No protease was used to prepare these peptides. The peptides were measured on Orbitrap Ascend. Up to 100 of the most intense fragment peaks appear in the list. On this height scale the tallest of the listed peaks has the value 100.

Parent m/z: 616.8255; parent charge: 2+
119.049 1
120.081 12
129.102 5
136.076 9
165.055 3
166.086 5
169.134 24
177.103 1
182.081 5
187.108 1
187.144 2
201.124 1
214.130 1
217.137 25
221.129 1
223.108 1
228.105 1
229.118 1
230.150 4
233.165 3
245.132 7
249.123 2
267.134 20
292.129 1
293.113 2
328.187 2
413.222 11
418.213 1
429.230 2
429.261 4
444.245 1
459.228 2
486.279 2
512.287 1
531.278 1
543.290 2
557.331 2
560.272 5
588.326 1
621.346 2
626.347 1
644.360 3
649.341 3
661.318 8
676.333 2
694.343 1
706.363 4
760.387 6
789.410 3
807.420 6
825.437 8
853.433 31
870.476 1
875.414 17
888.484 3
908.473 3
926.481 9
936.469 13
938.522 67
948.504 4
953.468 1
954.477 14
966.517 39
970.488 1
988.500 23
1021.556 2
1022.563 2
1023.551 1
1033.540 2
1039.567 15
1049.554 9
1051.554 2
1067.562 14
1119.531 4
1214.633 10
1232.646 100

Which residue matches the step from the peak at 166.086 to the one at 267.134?
The gap equals 101.048 and corresponds to threonine (T), which has a residue mass of 101.048.

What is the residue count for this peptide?
11 residues in total.

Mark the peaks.
166.09 y1 +F | 267.13 y2 +T | 214.13 b2 +GR | 429.26 b4 +SK | 486.28 b5 +G | 649.34 b6 +Y | 706.36 b7 +G | 853.43 b8 +F | 966.52 b9 +I | 1067.56 b10 +T | 249.12 y2-H2O | 418.21 b8-H2O²⁺ | 948.50 b9-H2O | 1049.55 b10-H2O | 621.35 a6 | 825.44 a8 | 938.52 a9 | 1039.57 a10 | 1232.65 precursor | 120.08 imm(F) | 136.08 imm(Y)

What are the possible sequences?
GRSKGYGFITF
Estimated probability: 99%
Another precursor seems to contribute: LMIDVTKSYY (2+), giving 182.08 y1 | 245.13 b2 | 560.27 y4 | 661.32 y5 | 760.39 y6 | 875.41 y7 | 888.48 b8 | 988.50 y8 | 1051.55 b9